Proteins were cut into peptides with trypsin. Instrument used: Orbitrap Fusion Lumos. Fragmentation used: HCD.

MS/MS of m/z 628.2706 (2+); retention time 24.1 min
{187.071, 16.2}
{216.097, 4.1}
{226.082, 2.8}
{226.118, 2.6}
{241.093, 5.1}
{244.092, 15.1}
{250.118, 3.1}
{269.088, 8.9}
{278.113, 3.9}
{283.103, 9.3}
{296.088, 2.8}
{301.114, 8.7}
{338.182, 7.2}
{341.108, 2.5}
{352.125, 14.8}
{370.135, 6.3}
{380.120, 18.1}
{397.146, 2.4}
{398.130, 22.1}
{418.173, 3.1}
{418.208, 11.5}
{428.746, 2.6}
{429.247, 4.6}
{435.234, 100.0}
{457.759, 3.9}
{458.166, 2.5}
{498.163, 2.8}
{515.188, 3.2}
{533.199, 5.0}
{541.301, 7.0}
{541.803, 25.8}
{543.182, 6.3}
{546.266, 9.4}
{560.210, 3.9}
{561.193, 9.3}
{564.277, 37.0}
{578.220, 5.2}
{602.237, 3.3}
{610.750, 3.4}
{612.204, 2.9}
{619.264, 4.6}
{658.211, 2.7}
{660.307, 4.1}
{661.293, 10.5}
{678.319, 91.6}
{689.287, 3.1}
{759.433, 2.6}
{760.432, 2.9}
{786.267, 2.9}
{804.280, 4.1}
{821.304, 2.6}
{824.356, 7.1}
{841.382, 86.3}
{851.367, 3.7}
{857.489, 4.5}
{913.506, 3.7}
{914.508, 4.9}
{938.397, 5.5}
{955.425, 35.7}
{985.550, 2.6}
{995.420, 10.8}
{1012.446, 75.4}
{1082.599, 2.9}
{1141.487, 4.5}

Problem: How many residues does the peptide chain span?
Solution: Length: 11 residues.

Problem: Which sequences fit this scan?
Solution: GGEGNYNEPYR [very high, 99%]

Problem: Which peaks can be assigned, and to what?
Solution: [(187.071, "internal GE"), (216.097, "a3"), (226.082, "b3-H2O"), (244.092, "b3"), (250.118, "internal NY-CO"), (278.113, "internal NY"), (283.103, "b4-H2O"), (301.114, "b4"), (338.182, "y2"), (397.146, "b5-H2O"), (398.130, "b5-NH3"), (418.208, "y3-NH3"), (435.234, "y3"), (546.266, "y4-H2O"), (560.210, "b6-H2O"), (561.193, "b6-NH3"), (564.277, "y4"), (578.220, "b6"), (619.264, "precursor-H2O++"), (660.307, "y5-H2O"), (661.293, "y5-NH3"), (678.319, "y5"), (804.280, "b8-NH3"), (821.304, "b8"), (824.356, "y6-NH3"), (841.382, "y6"), (938.397, "y7-NH3"), (955.425, "y7"), (995.420, "y8-NH3"), (1012.446, "y8"), (1141.487, "y9")]